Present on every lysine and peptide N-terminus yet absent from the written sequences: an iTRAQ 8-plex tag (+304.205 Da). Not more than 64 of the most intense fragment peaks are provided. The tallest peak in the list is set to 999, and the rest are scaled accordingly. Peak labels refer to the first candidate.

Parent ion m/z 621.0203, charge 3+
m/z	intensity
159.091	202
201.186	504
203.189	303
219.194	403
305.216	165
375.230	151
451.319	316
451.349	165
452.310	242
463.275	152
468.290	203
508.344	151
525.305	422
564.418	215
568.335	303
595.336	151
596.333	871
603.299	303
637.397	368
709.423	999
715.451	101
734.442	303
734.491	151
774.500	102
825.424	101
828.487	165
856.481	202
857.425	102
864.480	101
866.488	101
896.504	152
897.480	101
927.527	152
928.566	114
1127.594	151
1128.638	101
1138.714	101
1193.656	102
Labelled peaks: 451.319 y1, 637.397 y2, 734.442 y3, 468.290 b1, 525.305 b2, 596.333 b3, 709.423 b4, 856.481 b5, 927.527 b6, 1127.594 b8, 568.335 a3, 828.487 a5, 159.091 immonium W, 305.216 tag ion
Likeliest peptide: YGAIFAAEPWK (prob. 99%)
Molecular formula: C76[13C]14H133N19[15N]2O21
Theoretical neutral mass: 1860.0395 Da
Matched intensity: 54%
Bonds covered: 9 of 10
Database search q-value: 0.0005
Observed mass: 1860.039 Da
Order not fixed by the main ion series: A7-E8

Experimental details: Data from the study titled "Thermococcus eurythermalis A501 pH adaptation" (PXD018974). In terms of species, the sample is from Thermococcus eurythermalis. Recorded for this sample: strain: A501; material: cells; medium: Thermococcales rich medium; time: mid-exponential phase; mixed conditions: pH 4, pH 7 (control), pH 9; genome: CP008887-CP008888. Proteins were digested with trypsin. Acquisition was done on TripleTOF 5600.